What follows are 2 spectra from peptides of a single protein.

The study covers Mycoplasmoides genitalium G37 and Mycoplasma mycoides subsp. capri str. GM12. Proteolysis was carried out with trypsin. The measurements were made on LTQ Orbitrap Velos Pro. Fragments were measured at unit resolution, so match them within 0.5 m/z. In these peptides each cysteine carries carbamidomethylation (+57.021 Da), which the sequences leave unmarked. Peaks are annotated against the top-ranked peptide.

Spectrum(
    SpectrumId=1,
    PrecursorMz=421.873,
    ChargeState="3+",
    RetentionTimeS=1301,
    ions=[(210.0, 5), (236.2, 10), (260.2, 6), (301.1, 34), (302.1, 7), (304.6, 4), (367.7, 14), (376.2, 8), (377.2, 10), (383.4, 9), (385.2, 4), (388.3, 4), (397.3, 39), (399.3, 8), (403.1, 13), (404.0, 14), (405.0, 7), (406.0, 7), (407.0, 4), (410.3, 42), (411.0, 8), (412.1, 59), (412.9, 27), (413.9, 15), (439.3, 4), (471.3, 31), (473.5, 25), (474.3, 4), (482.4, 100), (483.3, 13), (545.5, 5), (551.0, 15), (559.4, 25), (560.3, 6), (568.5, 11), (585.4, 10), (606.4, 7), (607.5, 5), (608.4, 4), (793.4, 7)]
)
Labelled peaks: 260.2 [y2], 471.3 [y5], 236.2 [y5^2], 304.6 [y6^2], 482.4 [y9^2], 551.0 [y10^2], 367.7 [y10^3], 301.1 [b2], 793.4 [b6], 397.3 [b6^2], 559.4 [b10^2], 473.5 [y9-H2O^2], 388.3 [b6-H2O^2], 410.3 [a3]
Sequence: YHHSMHPGGLK
How sure: near certain

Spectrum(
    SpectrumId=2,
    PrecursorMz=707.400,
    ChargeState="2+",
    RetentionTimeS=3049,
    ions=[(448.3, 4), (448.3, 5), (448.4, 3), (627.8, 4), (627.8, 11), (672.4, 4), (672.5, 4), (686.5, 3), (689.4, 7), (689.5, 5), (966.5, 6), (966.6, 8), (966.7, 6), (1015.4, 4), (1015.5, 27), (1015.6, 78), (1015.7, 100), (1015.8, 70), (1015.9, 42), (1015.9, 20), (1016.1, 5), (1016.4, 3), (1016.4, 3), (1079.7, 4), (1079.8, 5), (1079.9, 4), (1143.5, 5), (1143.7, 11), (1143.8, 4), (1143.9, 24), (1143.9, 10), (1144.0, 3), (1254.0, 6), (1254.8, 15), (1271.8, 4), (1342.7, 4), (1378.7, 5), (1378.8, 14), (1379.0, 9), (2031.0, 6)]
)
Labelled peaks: 448.3 [y4], 1015.7 [y9], 1143.9 [y10], 1271.8 [y11], 1342.7 [y12], 966.6 [b9], 1079.8 [b10], 672.4 [y6-H2O], 1254.0 [y11-H2O], 1254.8 [y11-NH3], 627.8 [y11-H2O^2 or y11-NH3^2]
Sequence: AAQKPEVLEISTK
How sure: near certain

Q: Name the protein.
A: Large ribosomal subunit protein uL13 (rplM, Q6MSQ6, Mycoplasma mycoides).

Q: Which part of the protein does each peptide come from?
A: YHHSMHPGGLK (76-86), AAQKPEVLEISTK (134-146).

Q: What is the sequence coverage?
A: The protein has 151 residues and they cover 24 of them (16%).